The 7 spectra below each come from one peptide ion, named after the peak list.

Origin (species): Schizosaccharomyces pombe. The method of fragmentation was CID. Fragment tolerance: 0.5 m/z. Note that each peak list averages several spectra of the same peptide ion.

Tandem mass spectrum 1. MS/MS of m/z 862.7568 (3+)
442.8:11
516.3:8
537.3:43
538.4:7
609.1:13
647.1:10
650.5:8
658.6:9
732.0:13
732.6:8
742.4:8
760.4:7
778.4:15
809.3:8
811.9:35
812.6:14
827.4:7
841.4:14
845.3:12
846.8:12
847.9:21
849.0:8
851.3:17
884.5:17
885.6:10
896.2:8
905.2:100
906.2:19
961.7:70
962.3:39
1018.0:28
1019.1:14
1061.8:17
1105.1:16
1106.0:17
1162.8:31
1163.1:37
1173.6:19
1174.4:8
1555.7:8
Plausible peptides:
- DFDSSLLVSC(cam)FVNAFPHIPQHR - confident
Formula: C117H172N32O33S | Monoisotopic mass: 2585.2485 Da
Fragment assignments:
442.8 y7++
516.3 y8++
537.3 y4+
538.4 y4+ 13C
609.1 y10++
650.5 y5+
658.6 y11++
732.0 y12++
760.4 b7-H2O+
778.4 b7+ or b14++
811.9 y13++
884.5 y7+
885.6 y7+ 13C
896.2 y15-H2O++
905.2 y15++
961.7 y16++
1018.0 y17++
1061.8 y18++
1105.1 y19++
1162.8 y20++
1555.7 b14+

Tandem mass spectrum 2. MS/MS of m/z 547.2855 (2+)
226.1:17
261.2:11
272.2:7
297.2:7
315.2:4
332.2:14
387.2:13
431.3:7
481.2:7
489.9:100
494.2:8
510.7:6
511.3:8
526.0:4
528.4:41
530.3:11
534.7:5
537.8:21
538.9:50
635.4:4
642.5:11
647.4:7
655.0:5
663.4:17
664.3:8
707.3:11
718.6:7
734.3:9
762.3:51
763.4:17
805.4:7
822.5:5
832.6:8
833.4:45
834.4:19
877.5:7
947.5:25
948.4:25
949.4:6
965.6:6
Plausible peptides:
- DRDYLVANK - confident
Formula: C47H76N14O16 | Monoisotopic mass: 1092.5564 Da
Fragment assignments:
261.2 y2+
272.2 b2+
315.2 y3-NH3+
332.2 y3+
387.2 b3+
431.3 y4+
489.9 y8++
635.4 a5+
663.4 b5+
664.3 b5+ 13C
707.3 y6+
762.3 b6+
763.4 b6+ 13C
822.5 y7+
833.4 b7+
834.4 b7+ 13C
947.5 b8+

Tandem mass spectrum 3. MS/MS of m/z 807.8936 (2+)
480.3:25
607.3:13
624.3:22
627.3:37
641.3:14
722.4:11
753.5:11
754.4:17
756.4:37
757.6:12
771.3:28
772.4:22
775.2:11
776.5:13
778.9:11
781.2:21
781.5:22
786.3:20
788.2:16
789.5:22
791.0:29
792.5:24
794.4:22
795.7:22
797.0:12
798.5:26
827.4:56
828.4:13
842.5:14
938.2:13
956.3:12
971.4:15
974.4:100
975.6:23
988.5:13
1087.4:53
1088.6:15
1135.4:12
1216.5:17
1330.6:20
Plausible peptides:
- GNLNELFAEFFADK - confident
Formula: C75H107N17O23 | Monoisotopic mass: 1613.7726 Da
Fragment assignments:
480.3 y4+
624.3 b6-NH3+
627.3 y5+
641.3 b6+
722.4 y12++
756.4 y6+
757.6 y6+ 13C
771.3 b7-NH3+
788.2 b7+
827.4 y7+
828.4 y7+ 13C
842.5 b8-NH3+
971.4 b9-NH3+
974.4 y8+
975.6 y8+ 13C
988.5 b9+
1087.4 y9+
1088.6 y9+ 13C
1135.4 b10+
1216.5 y10+
1330.6 y11+

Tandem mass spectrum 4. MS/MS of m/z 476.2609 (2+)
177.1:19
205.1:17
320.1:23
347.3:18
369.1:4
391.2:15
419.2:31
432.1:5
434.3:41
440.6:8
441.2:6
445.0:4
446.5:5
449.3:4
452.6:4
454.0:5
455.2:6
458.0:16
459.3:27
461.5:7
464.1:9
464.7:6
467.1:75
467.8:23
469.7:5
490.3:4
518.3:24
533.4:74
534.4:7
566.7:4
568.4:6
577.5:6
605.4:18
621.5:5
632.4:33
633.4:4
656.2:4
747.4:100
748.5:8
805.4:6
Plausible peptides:
- GFDVVSSLK - confident
Formula: C43H70N10O14 | Monoisotopic mass: 950.5073 Da
Fragment assignments:
177.1 a2+
205.1 b2+
320.1 b3+
347.3 y3+
391.2 a4+
419.2 b4+
434.3 y4+
467.1 prec-H2O++
490.3 a5+
518.3 b5+
533.4 y5+
534.4 y5+ 13C
605.4 b6+
632.4 y6+
633.4 y6+ 13C
747.4 y7+
748.5 y7+ 13C
805.4 b8+

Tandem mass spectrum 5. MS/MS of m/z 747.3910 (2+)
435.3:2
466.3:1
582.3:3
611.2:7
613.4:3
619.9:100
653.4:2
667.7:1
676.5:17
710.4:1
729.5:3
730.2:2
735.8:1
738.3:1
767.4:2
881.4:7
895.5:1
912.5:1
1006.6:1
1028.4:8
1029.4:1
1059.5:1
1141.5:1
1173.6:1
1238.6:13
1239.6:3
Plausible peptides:
- AALPLFNNAFNSSK - confident
Formula: C68H104N18O20 | Monoisotopic mass: 1492.7674 Da
Fragment assignments:
466.3 b5+
582.3 y5+
613.4 b6+
619.9 y11++
676.5 y12++
710.4 b7-NH3+
767.4 y7+
881.4 y8+
895.5 b9-NH3+
912.5 b9+
1028.4 y9+
1029.4 y9+ 13C
1173.6 b11+
1238.6 y11+
1239.6 y11+ 13C

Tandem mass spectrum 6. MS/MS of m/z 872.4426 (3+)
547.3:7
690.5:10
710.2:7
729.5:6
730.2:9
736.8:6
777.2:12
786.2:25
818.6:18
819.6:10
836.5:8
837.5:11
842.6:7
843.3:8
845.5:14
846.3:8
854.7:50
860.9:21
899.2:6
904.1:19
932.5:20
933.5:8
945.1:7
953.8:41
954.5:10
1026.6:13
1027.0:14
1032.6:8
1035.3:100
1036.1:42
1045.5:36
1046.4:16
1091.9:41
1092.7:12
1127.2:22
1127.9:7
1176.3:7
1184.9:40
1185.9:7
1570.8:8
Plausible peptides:
- C(cam)SDALYVVHPNNSILNGALTESLK - confident
Formula: C113H183N31O38S | Monoisotopic mass: 2614.3061 Da
Fragment assignments:
547.3 b5+
690.5 y6+
710.2 b6+
729.5 b13++
786.2 y15++ or b14++
818.6 y8+
819.6 y8+ 13C
842.6 b15++
845.5 y16-H2O++
854.7 y16++
904.1 y17++
932.5 y9+
933.5 y9+ 13C
953.8 y18++
954.5 b18-H2O++
1035.3 y19++
1045.5 b9+ or y10+
1091.9 y20++
1127.2 y21++
1184.9 y22++

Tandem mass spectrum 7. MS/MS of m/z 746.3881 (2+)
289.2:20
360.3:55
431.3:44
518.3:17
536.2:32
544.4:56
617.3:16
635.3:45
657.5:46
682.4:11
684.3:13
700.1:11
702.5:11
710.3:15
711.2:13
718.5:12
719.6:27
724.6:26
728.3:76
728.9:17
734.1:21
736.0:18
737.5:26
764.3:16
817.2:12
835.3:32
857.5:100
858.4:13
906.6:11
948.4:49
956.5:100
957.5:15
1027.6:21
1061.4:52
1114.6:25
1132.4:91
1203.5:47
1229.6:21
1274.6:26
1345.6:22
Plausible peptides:
- DFDSAVEAIIAAAAK - confident
Formula: C66H106N16O23 | Monoisotopic mass: 1490.7617 Da
Fragment assignments:
289.2 y3+
360.3 y4+
431.3 y5+
518.3 b5-H2O+
536.2 b5+
544.4 y6+
617.3 b6-H2O+
635.3 b6+
657.5 y7+
728.3 y8+
737.5 prec-H2O++
764.3 b7+
835.3 b8+
857.5 y9+
858.4 y9+ 13C
948.4 b9+
956.5 y10+
957.5 y10+ 13C
1027.6 y11+
1061.4 b10+
1114.6 y12+
1132.4 b11+
1203.5 b12+
1229.6 y13+
1274.6 b13+
1345.6 b14+